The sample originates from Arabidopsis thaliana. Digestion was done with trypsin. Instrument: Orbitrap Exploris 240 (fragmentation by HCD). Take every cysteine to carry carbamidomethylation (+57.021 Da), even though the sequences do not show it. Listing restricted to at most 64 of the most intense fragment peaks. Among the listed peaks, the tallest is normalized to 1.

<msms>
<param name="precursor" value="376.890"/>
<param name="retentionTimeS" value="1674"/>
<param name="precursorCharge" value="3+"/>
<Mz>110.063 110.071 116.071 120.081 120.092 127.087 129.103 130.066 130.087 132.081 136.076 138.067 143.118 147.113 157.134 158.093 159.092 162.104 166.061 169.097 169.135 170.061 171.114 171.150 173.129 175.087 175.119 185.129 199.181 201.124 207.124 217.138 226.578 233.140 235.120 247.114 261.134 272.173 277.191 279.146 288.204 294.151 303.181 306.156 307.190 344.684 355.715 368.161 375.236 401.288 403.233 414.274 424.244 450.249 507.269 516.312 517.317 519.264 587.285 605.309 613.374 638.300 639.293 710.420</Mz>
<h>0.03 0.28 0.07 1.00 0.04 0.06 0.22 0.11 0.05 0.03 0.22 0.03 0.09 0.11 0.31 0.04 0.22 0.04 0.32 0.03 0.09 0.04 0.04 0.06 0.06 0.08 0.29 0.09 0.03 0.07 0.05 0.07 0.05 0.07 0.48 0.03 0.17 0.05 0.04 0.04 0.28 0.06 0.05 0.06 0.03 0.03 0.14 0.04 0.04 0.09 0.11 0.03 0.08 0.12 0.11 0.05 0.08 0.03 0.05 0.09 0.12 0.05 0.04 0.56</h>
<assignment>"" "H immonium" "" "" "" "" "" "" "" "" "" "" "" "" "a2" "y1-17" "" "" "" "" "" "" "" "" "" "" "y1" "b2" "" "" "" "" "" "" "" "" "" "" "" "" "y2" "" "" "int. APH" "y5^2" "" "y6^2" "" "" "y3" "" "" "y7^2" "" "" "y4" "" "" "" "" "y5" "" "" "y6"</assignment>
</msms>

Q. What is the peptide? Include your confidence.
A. LAPHPPDLIR
Assignment confidence: confident, 99%

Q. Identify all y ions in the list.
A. y1, y2, y3, y4, y5, y6 and y7.

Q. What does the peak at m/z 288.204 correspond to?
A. At m/z 288.204: y2, corresponding to the last 2 residues (IR), charge 1+.

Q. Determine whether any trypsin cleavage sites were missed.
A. There are none.